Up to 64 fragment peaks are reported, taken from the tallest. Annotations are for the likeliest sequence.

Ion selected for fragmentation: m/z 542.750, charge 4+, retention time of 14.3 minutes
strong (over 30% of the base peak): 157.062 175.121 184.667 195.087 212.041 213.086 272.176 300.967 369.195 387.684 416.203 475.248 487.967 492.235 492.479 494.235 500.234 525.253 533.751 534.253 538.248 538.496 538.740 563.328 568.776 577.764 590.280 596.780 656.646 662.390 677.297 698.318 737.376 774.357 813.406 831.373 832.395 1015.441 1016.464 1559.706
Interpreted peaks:
175.121 → y1 +R
475.248 → y3 +HY
590.280 → y4 +D
677.297 → y5 +S
774.357 → y6 +P
387.684 → y6^2
831.373 → y7 +G
1016.464 → y9 +GQ
1015.441 → b9
538.248 → precursor-18^4
538.496 → precursor-17^4
Top hit: SDHRPAMGYHGQGPSDHYR
Probability: 0.90
Close rivals: n/a
Molecular formula: C91H130N32O29S | Calculated monoisotopic mass: 2166.9402 Da | Backbone bonds with an ion: 8 of 18 | From protein: Chromodomain-helicase-DNA-binding protein 2 (CHD2, O14647) | Order not shown by the fragments: S1-Y9, G11-Q12, H17-Y18

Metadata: Organism: Homo sapiens. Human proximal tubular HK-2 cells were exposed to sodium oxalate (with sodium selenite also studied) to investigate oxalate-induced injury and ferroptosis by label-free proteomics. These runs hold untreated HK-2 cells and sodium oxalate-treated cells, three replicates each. Conditions of this sample: strain: HK-2; material: cells. Proteins were subjected to digestion with trypsin. The mass spectrometer used was Q Exactive, with HCD as the fragmentation method.